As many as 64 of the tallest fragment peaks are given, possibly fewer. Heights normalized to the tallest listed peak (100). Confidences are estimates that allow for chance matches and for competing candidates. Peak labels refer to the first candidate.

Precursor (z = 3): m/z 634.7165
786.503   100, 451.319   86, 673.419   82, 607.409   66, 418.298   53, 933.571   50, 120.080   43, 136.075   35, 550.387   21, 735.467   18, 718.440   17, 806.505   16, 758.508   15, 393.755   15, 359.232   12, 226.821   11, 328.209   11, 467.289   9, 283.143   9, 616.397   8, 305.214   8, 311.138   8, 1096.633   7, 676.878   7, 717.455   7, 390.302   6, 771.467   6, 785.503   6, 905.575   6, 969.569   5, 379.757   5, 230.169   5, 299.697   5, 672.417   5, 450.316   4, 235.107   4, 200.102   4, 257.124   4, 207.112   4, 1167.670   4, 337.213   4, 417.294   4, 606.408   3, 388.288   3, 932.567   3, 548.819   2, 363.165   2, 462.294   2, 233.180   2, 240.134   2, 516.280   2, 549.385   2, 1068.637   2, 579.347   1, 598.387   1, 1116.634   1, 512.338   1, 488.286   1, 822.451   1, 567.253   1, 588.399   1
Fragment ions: 451.319 y1, 550.387 y2, 607.409 y3, 735.467 y4, 806.505 y5, 969.569 y6, 1116.634 y7, 418.298 b1, 616.397 b3, 673.419 b4, 786.503 b5, 933.571 b6, 1096.633 b7, 1167.670 b8, 717.455 y4-18, 718.440 y4-17, 598.387 b3-18, 390.302 a1, 588.399 a3, 758.508 a5, 905.575 a6, 1068.637 a7, 200.102 AQ internal, 207.112 YA-28 internal, 235.107 YA internal, 257.124 AQG internal, 283.143 FY-28 internal, 311.138 FY internal, 363.165 YAQ internal, 516.280 PTGIF internal, 120.080 immonium F, 136.075 immonium Y, 305.214 intact tag
Peptide matches:
1) [+304.2071]-LPTGIFYAQGVK[+304.2071] (confidence 99%)
Modifications: a TMTpro tag on the N-terminus and a TMTpro tag on K12
Chemical formula: C78[13C]14H146N16[15N]4O22
Monoisotopic mass: 1901.1272 Da
Precursor mass error: +0.3 ppm
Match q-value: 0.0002
Measured neutral mass: 1901.128 Da
Residues the ladder does not order: P2-T3

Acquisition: Peptides were generated by digestion with trypsin. Mass spectrometer: Orbitrap Fusion Lumos.